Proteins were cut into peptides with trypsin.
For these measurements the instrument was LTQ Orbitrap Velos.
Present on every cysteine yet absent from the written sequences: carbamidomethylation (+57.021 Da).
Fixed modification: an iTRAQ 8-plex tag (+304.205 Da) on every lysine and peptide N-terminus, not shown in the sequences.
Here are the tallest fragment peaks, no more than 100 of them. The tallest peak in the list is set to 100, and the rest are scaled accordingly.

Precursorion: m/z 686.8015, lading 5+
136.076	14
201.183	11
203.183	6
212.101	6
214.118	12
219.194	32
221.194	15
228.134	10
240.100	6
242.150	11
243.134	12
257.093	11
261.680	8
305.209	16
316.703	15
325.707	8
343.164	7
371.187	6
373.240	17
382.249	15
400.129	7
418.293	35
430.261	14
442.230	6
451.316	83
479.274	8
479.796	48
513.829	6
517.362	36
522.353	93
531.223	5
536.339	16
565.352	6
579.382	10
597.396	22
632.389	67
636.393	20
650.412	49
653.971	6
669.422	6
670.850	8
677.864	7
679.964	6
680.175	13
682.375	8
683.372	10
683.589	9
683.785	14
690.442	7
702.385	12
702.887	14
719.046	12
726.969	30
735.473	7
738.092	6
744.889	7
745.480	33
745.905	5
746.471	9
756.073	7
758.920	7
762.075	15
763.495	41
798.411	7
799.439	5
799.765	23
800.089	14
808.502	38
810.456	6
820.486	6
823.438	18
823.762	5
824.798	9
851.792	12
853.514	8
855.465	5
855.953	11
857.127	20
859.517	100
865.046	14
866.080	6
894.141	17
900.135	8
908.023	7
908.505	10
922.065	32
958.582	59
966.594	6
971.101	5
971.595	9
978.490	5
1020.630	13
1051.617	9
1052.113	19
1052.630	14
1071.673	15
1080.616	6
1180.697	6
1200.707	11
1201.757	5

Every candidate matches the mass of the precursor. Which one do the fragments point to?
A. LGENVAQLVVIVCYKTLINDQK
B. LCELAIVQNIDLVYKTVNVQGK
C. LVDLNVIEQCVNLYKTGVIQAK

C
Matched b and y ions by option: 4 for A, 4 for B and 23 for C.

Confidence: 0.99
Fragment assignments: 451.32 [y1], 522.35 [y2], 261.68 [y2^2], 650.41 [y3], 325.71 [y3^2], 763.50 [y4], 382.25 [y4^2], 1020.63 [y7], 726.97 [y8^2], 808.50 [y9^2], 865.05 [y10^2], 922.07 [y11^2], 971.60 [y12^2], 1051.62 [y13^2], 824.80 [y16^3], 418.29 [b1], 517.36 [b2], 632.39 [b3], 745.48 [b4], 859.52 [b5], 958.58 [b6], 1071.67 [b7], 1200.71 [b8], 746.47 [y4-NH3], 214.12 [internal-NV], 228.13 [internal-LN], 242.15 [internal-IQ], 243.13 [internal-IE], 442.23 [internal-VDLN], 531.22 [internal-IEQC], 690.44 [internal-KTGV], 136.08 [Imm-Y], 305.21 [intact tag], 1052.11 [y13^2+i]